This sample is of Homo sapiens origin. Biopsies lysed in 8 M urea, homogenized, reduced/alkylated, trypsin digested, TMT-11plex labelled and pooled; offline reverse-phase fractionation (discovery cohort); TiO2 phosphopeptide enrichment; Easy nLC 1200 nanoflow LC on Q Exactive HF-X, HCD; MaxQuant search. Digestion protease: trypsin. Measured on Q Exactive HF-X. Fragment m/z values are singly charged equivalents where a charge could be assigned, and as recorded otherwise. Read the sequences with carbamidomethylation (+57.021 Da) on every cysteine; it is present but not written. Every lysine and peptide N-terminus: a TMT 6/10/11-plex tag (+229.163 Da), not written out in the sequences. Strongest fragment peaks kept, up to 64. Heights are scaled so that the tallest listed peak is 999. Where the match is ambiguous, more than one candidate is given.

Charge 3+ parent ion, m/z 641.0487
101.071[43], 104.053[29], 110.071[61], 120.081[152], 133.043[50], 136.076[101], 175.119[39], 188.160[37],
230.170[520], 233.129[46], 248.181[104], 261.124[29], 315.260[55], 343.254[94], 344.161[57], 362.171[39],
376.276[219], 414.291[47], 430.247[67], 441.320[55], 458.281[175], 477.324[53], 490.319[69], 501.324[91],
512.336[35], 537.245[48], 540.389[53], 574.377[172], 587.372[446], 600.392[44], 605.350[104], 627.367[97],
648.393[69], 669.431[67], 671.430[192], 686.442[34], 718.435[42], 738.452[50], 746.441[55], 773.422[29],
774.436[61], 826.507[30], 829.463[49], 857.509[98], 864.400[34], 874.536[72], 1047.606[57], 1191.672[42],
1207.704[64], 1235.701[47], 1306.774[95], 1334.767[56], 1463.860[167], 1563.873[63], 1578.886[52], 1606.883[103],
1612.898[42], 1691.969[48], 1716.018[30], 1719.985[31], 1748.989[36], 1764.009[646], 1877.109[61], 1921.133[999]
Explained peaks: 120.081 Imm-F, 136.076 Imm-Y, 230.170 cleaved tag, 315.260 a1, 343.254 b1, 344.161 int. PYT-H2O, 362.171 int. PYT, 376.276 y1, 458.281 b2, 490.319 y2, 587.372 y3, 605.350 b3, 686.442 y4, 718.435 b4, 857.509 b5-NH3, 874.536 b5, 1047.606 y7, 1207.704 a8, 1235.701 b8, 1306.774 a9, 1334.767 b9, 1463.860 y10, 1578.886 y11, 1921.133 parent
Likeliest peptide: LDFLRPYTVPNK
Conf.: 99%
Modified residues: only the fixed ones; Error: +0.2 ppm; Matched intensity: 56%; Cleavages seen: 9 of 11; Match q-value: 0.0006; Protein's organism: Homo sapiens; Precursor neutral mass: 1920.124 Da